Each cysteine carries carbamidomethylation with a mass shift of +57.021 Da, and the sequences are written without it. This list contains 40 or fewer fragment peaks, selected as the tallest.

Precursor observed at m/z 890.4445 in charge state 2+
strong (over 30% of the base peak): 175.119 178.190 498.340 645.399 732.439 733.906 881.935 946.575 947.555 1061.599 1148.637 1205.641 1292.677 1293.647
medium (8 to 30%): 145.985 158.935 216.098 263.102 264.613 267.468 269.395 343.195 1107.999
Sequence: QGSNTSGSDTLSFPLLR - near certain
Chemical formula: C75H122N22O28
Mass error: -3.1 ppm
Explained intensity: 62%
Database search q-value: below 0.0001
Taxon: Homo sapiens
Ion assignments: y1 at 175.12, int NT at 216.10, y4 at 498.34, y5 at 645.40, y6 at 732.44, prec-NH3²⁺ at 881.94, y8 at 946.58, y9 at 1061.60, y10 at 1148.64, y11 at 1205.64, y12 at 1292.68

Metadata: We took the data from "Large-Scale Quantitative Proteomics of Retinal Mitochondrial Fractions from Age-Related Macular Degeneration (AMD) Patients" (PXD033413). In terms of species, the sample is from Homo sapiens. Sample details: material: retinal pigment epithelium, organelle-enriched fraction; clinical group: early AMD (Minnesota Grading System stage 2). Proteins were cut into peptides with trypsin. The instrument was Orbitrap Fusion Lumos.